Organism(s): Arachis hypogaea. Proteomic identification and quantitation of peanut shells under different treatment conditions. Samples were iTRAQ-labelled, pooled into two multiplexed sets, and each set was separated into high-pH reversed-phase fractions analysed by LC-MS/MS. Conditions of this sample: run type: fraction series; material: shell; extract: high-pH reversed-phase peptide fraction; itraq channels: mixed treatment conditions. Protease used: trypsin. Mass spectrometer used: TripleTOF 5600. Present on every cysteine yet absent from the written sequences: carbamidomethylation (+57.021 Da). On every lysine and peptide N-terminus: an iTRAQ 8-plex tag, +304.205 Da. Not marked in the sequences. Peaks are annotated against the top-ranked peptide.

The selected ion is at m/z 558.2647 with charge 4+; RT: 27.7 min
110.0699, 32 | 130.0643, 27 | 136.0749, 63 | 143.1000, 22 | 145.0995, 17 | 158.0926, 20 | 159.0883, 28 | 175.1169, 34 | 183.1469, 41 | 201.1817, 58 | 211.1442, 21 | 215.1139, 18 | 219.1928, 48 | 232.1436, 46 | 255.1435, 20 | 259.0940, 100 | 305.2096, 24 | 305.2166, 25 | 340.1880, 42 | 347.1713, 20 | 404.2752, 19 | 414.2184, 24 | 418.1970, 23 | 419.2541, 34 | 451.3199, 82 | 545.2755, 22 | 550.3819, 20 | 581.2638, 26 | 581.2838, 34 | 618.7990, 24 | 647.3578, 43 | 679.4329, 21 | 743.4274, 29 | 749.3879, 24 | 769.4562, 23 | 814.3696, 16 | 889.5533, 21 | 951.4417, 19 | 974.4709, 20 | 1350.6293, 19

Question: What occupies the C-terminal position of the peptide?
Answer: Arginine (R).

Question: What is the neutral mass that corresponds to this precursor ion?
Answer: Take the m/z, subtract 1.00728, multiply what remains by 4, and you get 2229.030 Da.

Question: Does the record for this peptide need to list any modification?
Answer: Yes, namely deamidation on N15.

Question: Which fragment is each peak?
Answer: 175.1169 y1 +R; 232.1436 y2 +G; 347.1713 y3 +N[Deamidated]; 418.1970 y4 +A; 581.2638 y5 +Y; 414.2184 b5++; 618.7990 b8++ +FFD; 1350.6293 b9 +N; 158.0926 y1-NH3; 215.1139 y2-NH3; 110.0699 immonium H; 136.0749 immonium Y; 305.2096 intact tag

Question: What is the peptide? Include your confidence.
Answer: DHGVNFFDNAEVYAN[Deamidated]GR
Match probability: 99%